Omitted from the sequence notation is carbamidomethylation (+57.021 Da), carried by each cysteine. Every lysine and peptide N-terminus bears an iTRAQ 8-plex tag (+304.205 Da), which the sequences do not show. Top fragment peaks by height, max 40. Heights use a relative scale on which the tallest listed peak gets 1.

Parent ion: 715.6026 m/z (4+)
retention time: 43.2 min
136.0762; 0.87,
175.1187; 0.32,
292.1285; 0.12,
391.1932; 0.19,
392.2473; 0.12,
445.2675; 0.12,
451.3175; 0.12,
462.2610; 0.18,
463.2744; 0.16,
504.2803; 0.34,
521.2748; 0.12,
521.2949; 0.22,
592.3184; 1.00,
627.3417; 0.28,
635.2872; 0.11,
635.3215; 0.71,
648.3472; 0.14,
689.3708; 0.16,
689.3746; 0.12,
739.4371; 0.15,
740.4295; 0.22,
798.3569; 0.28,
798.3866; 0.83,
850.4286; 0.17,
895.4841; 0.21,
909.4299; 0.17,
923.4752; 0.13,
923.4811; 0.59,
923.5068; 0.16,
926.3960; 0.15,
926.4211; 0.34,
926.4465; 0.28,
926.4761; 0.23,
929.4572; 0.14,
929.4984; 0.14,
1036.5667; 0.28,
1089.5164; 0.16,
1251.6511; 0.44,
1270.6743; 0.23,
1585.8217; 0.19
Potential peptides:
  SEAPPHIFSISDNAYQYMLTDR (prob. 99%)
Modified residues: only the fixed ones
Molecular formula: C120[13C]7H191N32[15N]O40S
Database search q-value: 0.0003
Order taken from the database: P5-H6, F8-S9, I10-D12, T20-D21
Fragment ions: 592.3184 (b3), 136.0762 (imm. Y), 798.3866 (y6), 635.3215 (y5), 923.4811 (b6), 504.2803 (y4), 175.1187 (y1), 926.4465 (y7), 1036.5667 (b7), 1270.6743 (b9), 521.2949 (b2), 391.1932 (y3), 1585.8217 (b12), 850.4286 (b13^2), 909.4299 (y7-17), 1089.5164 (y8), 689.3746 (b4), 392.2473 (b1), 292.1285 (int YQ)

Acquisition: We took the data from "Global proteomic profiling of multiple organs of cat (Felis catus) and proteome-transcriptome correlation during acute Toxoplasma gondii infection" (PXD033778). The sample was prepared from Felis catus. Sample details: time: 7 days post-infection. The proteins had been digested by trypsin. The mass spectrometer was TripleTOF 5600.